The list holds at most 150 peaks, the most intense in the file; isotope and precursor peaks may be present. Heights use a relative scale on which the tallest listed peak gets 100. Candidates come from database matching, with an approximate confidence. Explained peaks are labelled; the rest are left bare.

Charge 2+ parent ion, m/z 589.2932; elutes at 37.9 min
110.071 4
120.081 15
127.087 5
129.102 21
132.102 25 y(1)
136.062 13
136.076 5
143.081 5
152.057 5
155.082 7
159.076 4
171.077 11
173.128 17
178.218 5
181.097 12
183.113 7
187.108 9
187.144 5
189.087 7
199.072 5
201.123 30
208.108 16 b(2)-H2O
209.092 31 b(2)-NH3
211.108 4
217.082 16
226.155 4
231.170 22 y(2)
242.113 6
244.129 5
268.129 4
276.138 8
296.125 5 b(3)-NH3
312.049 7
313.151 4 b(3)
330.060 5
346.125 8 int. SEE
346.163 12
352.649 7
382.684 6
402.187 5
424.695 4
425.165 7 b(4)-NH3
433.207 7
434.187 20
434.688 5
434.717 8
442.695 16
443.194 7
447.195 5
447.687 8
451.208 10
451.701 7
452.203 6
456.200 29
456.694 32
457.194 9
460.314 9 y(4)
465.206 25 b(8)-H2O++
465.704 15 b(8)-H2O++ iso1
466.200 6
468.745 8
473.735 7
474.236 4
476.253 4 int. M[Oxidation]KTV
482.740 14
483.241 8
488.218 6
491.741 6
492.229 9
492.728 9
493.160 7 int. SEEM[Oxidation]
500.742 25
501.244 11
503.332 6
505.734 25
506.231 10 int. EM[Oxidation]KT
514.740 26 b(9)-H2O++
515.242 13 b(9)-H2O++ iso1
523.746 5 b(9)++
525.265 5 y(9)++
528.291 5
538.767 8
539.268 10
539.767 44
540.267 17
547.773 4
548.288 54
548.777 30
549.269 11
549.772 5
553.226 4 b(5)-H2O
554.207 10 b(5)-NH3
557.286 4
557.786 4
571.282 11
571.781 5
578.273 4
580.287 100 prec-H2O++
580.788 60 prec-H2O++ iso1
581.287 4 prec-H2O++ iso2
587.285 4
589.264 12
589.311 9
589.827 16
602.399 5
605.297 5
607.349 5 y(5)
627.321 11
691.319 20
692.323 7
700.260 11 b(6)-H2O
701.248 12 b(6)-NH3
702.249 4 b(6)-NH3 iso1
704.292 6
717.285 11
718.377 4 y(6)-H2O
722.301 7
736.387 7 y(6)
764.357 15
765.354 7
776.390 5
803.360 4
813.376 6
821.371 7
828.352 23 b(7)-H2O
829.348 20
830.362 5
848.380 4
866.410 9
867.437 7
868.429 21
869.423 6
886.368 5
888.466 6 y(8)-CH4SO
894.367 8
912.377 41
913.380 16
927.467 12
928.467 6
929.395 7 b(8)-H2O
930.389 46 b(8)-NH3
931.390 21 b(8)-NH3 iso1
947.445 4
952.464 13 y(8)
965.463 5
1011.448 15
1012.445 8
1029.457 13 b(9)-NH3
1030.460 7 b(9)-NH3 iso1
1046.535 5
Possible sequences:
* QPSEEM[Oxidation]KTVL (prob. 99%)
Mods: oxidation on M6 | Calculated monoisotopic mass: 1176.5696 Da | Error: +1.9 ppm | Intensity explained: 34% | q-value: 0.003 | Protein match: TBC1 domain family member 5 (TBC1D5, Q92609) | Residues: 232-241 | Organism: Homo sapiens | Neutral mass: 1176.572 Da

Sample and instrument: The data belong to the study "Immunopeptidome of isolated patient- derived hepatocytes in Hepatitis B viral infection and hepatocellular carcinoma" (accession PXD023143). Source species: Homo sapiens. Conditions of this sample: extract: HLA-I bound peptides (immunoprecipitation). Peptides analyzed as is, no protease digest. Peptides were fragmented with HCD and the spectra were recorded on Orbitrap Fusion Lumos.